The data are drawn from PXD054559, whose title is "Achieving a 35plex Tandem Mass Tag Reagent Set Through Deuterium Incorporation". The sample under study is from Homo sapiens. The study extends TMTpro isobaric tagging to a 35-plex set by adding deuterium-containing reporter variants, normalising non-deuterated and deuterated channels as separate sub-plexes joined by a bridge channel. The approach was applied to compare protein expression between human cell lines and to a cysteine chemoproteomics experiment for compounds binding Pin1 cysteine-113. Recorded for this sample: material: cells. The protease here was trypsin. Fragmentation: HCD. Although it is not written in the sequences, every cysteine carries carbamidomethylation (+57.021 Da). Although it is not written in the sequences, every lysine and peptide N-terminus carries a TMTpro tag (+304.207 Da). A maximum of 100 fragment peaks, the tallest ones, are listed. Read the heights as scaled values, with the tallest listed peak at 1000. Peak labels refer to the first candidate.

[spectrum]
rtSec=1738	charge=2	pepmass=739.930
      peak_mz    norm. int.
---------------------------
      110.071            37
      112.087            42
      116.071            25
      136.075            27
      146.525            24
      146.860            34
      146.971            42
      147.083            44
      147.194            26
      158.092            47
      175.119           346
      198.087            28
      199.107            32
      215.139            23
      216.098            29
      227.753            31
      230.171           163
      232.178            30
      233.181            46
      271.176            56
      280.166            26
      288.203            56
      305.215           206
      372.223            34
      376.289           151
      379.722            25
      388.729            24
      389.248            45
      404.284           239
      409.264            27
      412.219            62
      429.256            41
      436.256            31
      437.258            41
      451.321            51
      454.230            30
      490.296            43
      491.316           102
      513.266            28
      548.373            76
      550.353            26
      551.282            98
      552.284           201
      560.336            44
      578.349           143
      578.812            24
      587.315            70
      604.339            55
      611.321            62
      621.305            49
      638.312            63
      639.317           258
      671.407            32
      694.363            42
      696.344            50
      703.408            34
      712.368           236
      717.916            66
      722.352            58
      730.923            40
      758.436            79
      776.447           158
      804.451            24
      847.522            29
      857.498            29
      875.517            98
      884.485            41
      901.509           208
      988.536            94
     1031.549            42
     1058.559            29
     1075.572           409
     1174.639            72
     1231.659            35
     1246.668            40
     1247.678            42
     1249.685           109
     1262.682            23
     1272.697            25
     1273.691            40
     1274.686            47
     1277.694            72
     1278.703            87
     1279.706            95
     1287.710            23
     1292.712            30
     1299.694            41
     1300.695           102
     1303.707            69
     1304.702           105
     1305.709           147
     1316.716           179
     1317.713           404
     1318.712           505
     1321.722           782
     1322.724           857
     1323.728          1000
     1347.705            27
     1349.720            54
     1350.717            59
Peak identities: 175.119 -> y(1); 288.203 -> y(2); 389.248 -> y(3); 490.296 -> y(4); 604.339 -> y(5); 703.408 -> y(6); 804.451 -> y(7); 901.509 -> y(8); 988.536 -> y(9); 1075.572 -> y(10); 404.284 -> b(1); 491.316 -> b(2); 578.349 -> b(3); 776.447 -> b(5); 875.517 -> b(6); 158.092 -> y(1)-17; 271.176 -> y(2)-17; 372.223 -> y(3)-17; 587.315 -> y(5)-17; 884.485 -> y(8)-17; 1058.559 -> y(10)-17; 560.336 -> b(3)-18; 758.436 -> b(5)-18; 857.498 -> b(6)-18; 1174.639 -> b(9)-17; 1287.710 -> b(10)-17; 376.289 -> a(1); 550.353 -> a(3); 847.522 -> a(6); 730.923 -> prec-18^2; 412.219 -> internal-PTVN; 513.266 -> internal-PTVNT; 112.087 -> R-17 immonium; 305.215 -> cleaved tag
Sequence: VSSPTVNTTLR
Conf.: 99%
Other possibilities: n/a
Mods: only the fixed ones
Chemical formula: C57[13C]7H112N16[15N]2O21
Calculated monoisotopic mass: 1477.8425 Da
Backbone bonds with an ion: 10 of 10
Protein: Kinesin light chain 4 (KLC4, Q9NSK0)
Residues: 458-468
Taxon: Homo sapiens